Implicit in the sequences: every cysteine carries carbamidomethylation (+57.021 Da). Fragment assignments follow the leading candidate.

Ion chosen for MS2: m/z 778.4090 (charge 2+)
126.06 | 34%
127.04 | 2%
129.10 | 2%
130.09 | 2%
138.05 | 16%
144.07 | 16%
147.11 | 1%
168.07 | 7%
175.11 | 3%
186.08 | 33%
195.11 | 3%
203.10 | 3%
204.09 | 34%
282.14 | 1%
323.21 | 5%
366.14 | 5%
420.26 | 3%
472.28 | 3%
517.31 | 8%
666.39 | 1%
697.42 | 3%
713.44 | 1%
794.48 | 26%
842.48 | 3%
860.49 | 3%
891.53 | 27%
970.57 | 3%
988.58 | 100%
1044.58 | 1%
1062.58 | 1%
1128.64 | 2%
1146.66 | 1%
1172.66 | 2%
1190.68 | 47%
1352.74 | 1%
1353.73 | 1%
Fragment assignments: 147.11 (y1), 472.28 (y4), 697.42 (y6), 794.48 (y7), 891.53 (y8), 988.58 (y9), 203.10 (b2), 1044.58 (b10), 129.10 (y1-H2O), 130.09 (y1-NH3), 970.57 (y9-H2O), 282.14 (b3-H2O), 175.11 (a2), 138.05 (oxonium HexNAc fragment), 144.07 (oxonium HexNAc fragment), 168.07 (oxonium HexNAc-2H2O), 186.08 (oxonium HexNAc-H2O), 204.09 (oxonium HexNAc), 366.14 (oxonium HexHexNAc), 1190.68 (Y0), 195.11 (internal PP), 323.21 (internal PPK), 420.26 (internal PPPK), 517.31 (internal PPPPK)
Ranking: {"TTPPPPKPVEK plus O-linked sugar of composition HexNAc1Hex1 (+365.132 Da), site not determined": 0.90}
Measured neutral mass: 1554.803 Da

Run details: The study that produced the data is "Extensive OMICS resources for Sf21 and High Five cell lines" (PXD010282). The study's record names Spodoptera frugiperda and Trichoplusia ni. The sample: strain: Sf21; material: cells; extract: tryptic peptides, high pH reversed-phase prefractionated; method: MaxQuant Andromeda peak list, HCD FTMS. Cleavage enzyme: trypsin. The peak lists were processed by MaxQuant, which moves fragments of known charge to their 1+ m/z.